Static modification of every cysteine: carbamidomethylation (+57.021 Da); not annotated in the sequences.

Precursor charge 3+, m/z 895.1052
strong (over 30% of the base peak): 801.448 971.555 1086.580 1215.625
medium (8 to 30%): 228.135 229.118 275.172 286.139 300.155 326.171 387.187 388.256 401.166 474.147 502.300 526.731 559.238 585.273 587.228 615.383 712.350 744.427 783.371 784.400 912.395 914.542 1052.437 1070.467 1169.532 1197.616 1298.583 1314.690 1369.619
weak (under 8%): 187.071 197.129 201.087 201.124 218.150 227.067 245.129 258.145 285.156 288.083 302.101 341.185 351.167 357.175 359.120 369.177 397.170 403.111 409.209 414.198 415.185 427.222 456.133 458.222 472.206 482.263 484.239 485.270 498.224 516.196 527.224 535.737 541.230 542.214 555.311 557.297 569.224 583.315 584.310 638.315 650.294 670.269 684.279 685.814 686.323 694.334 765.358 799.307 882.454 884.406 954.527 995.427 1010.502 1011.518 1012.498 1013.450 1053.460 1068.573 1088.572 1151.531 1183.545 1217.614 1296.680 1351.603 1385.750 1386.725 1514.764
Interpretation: IDGDDAPVETGVEAVEDGLGELNLGAK
Reliability: secure, 99%
PTMs: none
Molecular formula: C113H183N29O46
Theoretical neutral mass: 2682.2872 Da
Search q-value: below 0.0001
Measured neutral mass: 2682.294 Da
Marked peaks: y8 at 801.448; y12 at 1215.625; y10 at 971.555; y11 at 1086.580; y6 at 615.383; y3 at 275.172; b6 at 587.228; y5 at 502.300; y4 at 388.256; b11 at 1070.467; y7 at 744.427; int PVE at 326.171; y9 at 914.542; b2 at 229.118; y13 at 1314.690; b9 at 912.395; int VEA at 300.155; b14 at 1369.619; int VETG at 387.187; b12 at 1169.532; b3 at 286.139; b4 at 401.166; a6 at 559.238; y12-H2O at 1197.616; int LN at 228.135; b13 at 1298.583; int DGDD at 403.111; a2 at 201.124; int PVET at 427.222; int PV at 197.129; int ELN at 357.175; int DGD at 288.083; int DDA at 302.101; int DA at 187.071; y2 at 218.150; b12-H2O at 1151.531; b6-H2O at 569.224; b10 at 1013.450; int PVETG at 484.239; b5 at 516.196; int GDDA at 359.120; int GELN at 414.198; y15 at 1514.764; int EA at 201.087; int NLG at 285.156; y5-NH3 at 485.270; int AVED at 415.185; b10-H2O at 995.427; a3 at 258.145; y10-NH3 at 954.527; b14-H2O at 1351.603; y11-H2O at 1068.573; b7 at 684.279; y13-H2O at 1296.680; a9 at 884.406

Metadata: Proteolysis was carried out with trypsin. The fragments were produced by HCD.